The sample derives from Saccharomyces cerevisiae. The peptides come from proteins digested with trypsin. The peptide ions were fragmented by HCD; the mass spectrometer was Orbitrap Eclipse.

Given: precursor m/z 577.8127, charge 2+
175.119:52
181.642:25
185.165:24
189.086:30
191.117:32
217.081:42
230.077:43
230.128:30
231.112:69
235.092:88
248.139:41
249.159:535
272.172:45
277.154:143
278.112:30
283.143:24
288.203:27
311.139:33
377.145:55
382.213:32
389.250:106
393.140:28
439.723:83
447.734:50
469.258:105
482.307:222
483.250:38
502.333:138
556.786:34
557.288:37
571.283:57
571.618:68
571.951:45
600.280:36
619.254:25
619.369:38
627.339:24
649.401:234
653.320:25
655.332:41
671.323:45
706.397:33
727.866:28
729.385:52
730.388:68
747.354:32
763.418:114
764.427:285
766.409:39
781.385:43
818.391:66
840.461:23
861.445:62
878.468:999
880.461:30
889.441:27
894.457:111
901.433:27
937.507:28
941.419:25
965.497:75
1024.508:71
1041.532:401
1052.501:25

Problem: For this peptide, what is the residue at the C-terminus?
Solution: That is arginine (R).

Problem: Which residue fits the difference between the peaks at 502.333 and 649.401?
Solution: The gap amounts to 147.068; the matching residue is phenylalanine (F) at residue mass 147.068.

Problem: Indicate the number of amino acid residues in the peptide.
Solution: Residues: 9.

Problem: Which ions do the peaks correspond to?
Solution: 175.12 (y1), 230.08 (internal-ND), 249.16 (a2), 277.15 (b2), 278.11 (internal-YN), 288.20 (y2), 377.15 (internal-NDF), 389.25 (y3), 393.14 (internal-YND), 502.33 (y4), 649.40 (y5), 764.43 (y6), 861.45 (y7-NH3), 878.47 (y7), 1024.51 (y8-NH3), 1041.53 (y8)

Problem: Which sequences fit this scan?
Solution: IYNDFITLR
P(correct): 99%

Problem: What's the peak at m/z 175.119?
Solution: m/z 175.119, ion y1, the last residue (R), charge 1+.